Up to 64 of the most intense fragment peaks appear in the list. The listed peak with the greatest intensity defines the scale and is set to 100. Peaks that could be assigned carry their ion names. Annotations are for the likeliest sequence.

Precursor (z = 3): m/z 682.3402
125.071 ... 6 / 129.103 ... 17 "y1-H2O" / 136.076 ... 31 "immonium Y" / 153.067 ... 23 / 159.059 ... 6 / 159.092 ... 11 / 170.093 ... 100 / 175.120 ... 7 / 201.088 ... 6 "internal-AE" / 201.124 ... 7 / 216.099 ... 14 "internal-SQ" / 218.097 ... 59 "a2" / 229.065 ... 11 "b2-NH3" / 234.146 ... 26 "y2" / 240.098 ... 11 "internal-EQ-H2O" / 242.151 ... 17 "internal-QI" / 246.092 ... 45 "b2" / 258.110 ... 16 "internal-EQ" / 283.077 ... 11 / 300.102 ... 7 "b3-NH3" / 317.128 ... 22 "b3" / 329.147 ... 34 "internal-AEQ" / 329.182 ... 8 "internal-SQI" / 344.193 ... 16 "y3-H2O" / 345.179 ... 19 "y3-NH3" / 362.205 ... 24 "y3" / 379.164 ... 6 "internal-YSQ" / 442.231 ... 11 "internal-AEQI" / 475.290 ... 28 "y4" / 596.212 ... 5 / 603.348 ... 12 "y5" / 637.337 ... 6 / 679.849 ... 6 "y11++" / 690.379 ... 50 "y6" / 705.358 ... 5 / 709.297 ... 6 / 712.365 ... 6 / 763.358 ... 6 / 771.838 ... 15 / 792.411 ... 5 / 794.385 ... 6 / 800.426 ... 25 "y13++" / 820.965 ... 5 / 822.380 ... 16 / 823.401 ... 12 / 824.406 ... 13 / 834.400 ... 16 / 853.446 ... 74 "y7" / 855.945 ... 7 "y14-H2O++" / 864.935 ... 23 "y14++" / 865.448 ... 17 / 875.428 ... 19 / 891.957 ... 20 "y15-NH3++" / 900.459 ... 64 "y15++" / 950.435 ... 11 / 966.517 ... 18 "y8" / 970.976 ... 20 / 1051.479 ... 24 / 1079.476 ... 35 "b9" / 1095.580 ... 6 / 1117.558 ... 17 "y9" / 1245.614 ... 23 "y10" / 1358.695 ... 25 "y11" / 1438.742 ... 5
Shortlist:
1) NMAEQIIQEIYSQIQSK and a sodium ion in place of a proton (+21.982 Da), position not fixed by the fragments	very likely, 90%
From protein: Transketolase (TKT, P29401)
Position in protein: 265-281
Taxon: Homo sapiens

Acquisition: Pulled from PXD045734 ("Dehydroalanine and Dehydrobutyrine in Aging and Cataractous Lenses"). The sample derives from Homo sapiens. The protease used was trypsin. MS/MS on Q Exactive, fragmentation by HCD.